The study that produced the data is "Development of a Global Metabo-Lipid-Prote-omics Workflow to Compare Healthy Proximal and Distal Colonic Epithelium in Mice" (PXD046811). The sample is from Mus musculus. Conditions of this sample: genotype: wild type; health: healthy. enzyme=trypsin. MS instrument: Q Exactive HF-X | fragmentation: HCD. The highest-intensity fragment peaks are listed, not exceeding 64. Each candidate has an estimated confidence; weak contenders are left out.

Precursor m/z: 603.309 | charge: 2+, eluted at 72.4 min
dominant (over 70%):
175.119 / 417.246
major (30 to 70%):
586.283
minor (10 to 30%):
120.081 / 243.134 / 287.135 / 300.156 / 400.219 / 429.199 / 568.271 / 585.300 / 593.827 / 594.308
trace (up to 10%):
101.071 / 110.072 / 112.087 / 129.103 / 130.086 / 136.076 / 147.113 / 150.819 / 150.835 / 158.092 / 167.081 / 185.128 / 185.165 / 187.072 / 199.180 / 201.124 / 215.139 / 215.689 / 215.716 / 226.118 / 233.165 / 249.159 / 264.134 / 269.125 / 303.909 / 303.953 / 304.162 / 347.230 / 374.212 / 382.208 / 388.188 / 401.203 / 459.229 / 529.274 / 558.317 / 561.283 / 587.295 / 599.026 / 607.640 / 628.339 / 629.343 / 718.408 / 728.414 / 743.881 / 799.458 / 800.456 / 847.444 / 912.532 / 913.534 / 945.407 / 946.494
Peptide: QMVEEIESLK - very likely, 90%
Modifications: none | Chemical formula: C51H88N12O19S | Intensity explained: 8% | Cleavages seen: 4 of 9 | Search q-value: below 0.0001 | Protein's organism: Mus musculus | Order not fixed by the main ion series: Q1-V3, E5-E7, S8-L9
Ion assignments:
  101.071 a1
  129.103 y1-H2O
  130.086 y1-NH3
  147.113 y1
  347.230 y3
  594.308 parent-H2O²⁺
  718.408 y6
  847.444 y7